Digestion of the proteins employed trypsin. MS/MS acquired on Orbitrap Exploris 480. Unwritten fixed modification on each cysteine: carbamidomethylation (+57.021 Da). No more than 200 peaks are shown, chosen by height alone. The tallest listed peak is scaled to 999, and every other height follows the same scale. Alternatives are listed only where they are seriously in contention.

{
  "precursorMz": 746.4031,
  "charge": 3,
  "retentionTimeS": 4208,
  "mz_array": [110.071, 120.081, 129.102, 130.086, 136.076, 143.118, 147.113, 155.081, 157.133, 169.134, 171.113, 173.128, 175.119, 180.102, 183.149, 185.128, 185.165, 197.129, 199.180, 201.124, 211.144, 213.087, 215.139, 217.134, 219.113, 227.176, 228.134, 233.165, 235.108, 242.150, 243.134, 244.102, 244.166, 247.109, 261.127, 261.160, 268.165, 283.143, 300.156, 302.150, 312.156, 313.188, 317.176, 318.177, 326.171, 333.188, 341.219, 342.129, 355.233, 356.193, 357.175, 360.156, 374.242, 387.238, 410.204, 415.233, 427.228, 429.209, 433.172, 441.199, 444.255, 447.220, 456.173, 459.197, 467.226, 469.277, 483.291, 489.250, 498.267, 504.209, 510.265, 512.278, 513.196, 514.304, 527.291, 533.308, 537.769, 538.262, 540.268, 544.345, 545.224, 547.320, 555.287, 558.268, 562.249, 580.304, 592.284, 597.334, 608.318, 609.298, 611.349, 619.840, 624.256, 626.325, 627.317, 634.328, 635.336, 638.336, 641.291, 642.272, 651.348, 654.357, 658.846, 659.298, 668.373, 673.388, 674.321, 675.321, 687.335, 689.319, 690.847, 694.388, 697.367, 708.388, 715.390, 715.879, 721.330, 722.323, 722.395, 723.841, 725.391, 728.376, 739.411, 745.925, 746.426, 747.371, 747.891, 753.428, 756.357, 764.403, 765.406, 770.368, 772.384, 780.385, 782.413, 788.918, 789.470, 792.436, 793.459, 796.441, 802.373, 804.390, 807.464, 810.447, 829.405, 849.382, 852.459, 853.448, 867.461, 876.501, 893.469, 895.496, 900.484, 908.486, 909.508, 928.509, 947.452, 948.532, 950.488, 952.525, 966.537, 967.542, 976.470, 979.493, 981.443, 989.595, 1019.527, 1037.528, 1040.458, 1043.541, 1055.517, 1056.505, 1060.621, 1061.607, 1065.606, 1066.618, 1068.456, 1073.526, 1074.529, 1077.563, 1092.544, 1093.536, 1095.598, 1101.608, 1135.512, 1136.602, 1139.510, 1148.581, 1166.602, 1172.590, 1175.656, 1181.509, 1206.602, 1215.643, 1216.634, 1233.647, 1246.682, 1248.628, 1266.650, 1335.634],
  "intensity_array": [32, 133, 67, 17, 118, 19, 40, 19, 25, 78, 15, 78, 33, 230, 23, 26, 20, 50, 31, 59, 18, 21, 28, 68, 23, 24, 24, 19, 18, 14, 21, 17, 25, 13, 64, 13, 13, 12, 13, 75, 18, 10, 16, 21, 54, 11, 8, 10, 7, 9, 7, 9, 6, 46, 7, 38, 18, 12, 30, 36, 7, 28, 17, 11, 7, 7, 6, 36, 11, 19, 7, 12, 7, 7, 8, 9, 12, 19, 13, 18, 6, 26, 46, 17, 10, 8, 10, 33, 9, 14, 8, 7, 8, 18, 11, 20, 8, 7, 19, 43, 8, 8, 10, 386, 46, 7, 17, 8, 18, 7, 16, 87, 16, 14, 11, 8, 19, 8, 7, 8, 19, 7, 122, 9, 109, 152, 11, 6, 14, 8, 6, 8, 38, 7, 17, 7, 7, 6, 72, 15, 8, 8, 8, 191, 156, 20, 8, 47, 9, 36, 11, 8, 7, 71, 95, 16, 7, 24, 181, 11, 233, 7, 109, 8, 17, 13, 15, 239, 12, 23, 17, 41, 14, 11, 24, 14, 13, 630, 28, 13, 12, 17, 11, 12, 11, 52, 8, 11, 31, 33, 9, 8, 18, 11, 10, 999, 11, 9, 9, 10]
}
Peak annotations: 147.113 is y1 +K, 318.177 is y3 +NG, 447.220 is y4 +E, 562.249 is y5 +D, 659.298 is y6 +P, 772.384 is y7 +L, 829.405 is y8 +G, 976.470 is y9 +F, 1073.526 is y10 +P, 1172.590 is y11 +V, 185.128 is b2 +IA, 313.188 is b3 +Q, 427.228 is b5 +GG, 555.287 is b6 +Q, 668.373 is b7 +I, 739.411 is b8 +A, 810.447 is b9 +A, 909.508 is b10 +V, 966.537 is b11 +G, 1065.606 is b12 +V, 129.102 is y1-18, 130.086 is y1-17, 429.209 is y4-18, 545.224 is y5-17, 641.291 is y6-18, 642.272 is y6-17, 1055.517 is y10-18, 1056.505 is y10-17, 410.204 is b5-17, 538.262 is b6-17, 651.348 is b7-17, 792.436 is b9-18, 948.532 is b11-18, 157.133 is a2, 527.291 is a6, 228.134 is internal-AVG, 242.150 is internal-AAV, 268.165 is internal-GLP, 302.150 is internal-PFG, 326.171 is internal-LPD, 342.129 is internal-PDE, 355.233 is internal-IAAV, 356.193 is internal-GGQI, 415.233 is internal-PFGL, 456.173 is internal-PDEN, 513.196 is internal-PDENG, 627.317 is internal-PFGLPD, 120.081 is F immonium, 967.542 is b11 iso1, 1066.618 is b12 iso1, 1074.529 is y10 iso1
First choice: IAQGGQIAAVGVVPFGLPDENGK
Probability correct: 0.99
Could also be: none found
Modifications: none | Precursor error: +1.0 ppm | Share of listed intensity explained: 40% | Backbone bonds with an ion: 19 of 22 | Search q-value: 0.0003 | Measured neutral mass: 2236.187 Da | Residues the ladder does not order: I1-A2, N21-G22